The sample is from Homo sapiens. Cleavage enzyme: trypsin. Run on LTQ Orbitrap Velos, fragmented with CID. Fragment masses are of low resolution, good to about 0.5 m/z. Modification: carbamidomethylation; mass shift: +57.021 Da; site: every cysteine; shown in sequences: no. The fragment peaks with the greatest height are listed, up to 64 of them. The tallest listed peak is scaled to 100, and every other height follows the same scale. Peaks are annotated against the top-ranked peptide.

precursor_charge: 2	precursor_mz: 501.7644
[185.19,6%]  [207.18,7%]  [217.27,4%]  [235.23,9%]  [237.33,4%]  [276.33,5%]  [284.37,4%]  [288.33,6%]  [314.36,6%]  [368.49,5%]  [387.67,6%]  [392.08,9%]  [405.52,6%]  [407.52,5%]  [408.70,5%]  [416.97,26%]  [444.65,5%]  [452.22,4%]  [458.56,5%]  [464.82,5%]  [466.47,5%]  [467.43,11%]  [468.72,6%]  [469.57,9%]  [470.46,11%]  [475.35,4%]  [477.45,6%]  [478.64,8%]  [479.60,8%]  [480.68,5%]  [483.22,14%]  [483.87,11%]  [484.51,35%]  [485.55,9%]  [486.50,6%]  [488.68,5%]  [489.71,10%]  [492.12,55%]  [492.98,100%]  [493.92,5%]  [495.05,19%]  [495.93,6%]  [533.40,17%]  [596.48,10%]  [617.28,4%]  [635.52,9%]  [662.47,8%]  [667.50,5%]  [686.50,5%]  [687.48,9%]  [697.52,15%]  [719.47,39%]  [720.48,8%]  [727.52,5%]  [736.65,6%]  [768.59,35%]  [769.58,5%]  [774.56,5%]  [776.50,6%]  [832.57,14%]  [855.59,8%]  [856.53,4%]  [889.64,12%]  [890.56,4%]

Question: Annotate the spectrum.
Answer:
y3 +TNK(+6)	368.49
y4 +V	467.43
y5 +E	596.48
y6 +T	697.52
y7 +A	768.59
y8 +S	855.59
b2 +FS	235.23
b6	635.52
b2-H2O	217.27
b3-H2O	288.33
b8-H2O	832.57
a2	207.18
precursor-H2O++	492.98
y7 M+1	769.58
y8 M+1	856.53

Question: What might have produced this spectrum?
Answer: FSATEVTNK(+6) (99%)

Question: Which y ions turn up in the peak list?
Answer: y3, y4, y5, y6, y7 and y8.

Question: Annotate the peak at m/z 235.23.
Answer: mz=235.23; ion=b2; description=the first 2 residues (FS), charge 1+

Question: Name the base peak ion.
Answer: The identity of the m/z 492.98 peak is precursor-H2O++: the whole peptide after loss of water.

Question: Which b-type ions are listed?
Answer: b2 and b6.